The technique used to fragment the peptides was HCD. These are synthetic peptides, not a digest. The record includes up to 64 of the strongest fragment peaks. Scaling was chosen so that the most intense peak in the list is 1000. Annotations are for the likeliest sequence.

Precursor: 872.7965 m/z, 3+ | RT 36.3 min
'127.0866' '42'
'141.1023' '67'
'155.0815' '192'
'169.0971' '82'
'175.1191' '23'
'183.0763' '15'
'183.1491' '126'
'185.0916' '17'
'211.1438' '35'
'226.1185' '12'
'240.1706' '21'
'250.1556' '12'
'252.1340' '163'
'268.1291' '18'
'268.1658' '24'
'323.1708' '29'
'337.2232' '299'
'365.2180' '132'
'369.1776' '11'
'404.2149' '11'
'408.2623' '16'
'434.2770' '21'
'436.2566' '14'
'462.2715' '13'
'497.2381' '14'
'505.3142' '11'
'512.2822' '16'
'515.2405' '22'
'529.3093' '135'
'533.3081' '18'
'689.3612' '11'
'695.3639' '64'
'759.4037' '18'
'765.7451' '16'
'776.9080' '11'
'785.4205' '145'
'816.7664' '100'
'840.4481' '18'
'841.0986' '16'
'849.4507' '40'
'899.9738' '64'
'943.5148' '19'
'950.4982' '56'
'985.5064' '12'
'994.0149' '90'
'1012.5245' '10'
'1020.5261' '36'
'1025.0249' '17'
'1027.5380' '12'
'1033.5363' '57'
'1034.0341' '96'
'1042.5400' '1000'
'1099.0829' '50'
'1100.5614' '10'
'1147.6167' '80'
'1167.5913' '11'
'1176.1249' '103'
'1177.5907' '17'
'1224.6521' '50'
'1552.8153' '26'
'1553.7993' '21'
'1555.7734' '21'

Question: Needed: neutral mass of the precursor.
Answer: A neutral mass of 2615.368 Da follows from (m/z − 1.00728) × 3.

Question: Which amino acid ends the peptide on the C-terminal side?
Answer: It is arginine (R).

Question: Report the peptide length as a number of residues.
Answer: Residue count: 26.

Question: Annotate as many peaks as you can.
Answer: [(1042.5400, "y20²⁺"), (155.0815, "int. PG"), (252.1340, "int. PGP"), (785.4205, "y15²⁺"), (529.3093, "y5"), (365.2180, "int. PGPL"), (183.1491, "int. PL-CO"), (1176.1249, "y23²⁺"), (816.7664, "y24³⁺"), (1034.0341, "y20-NH3²⁺"), (994.0149, "y19²⁺"), (169.0971, "b2"), (1147.6167, "y22²⁺"), (141.1023, "a2"), (899.9738, "y17²⁺"), (1033.5363, "y20-H2O²⁺"), (950.4982, "y18²⁺"), (1224.6521, "y24²⁺"), (1099.0829, "y21²⁺"), (127.0866, "int. PG-CO"), (849.4507, "y16²⁺"), (211.1438, "int. PL"), (323.1708, "b4"), (1552.8153, "y15-NH3"), (268.1658, "int. GPL"), (175.1191, "y1"), (943.5148, "y9"), (840.4481, "y16-H2O²⁺"), (759.4037, "y7"), (533.3081, "b6"), (185.0916, "int. PS"), (512.2822, "y5-NH3"), (462.2715, "int. PGPLP"), (226.1185, "int. QP"), (985.5064, "y19-NH3²⁺"), (505.3142, "a6"), (776.9080, "y15-NH3²⁺")]

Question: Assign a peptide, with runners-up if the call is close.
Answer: PAPGPLPSTTQPSQASRALTEPLSGR 99%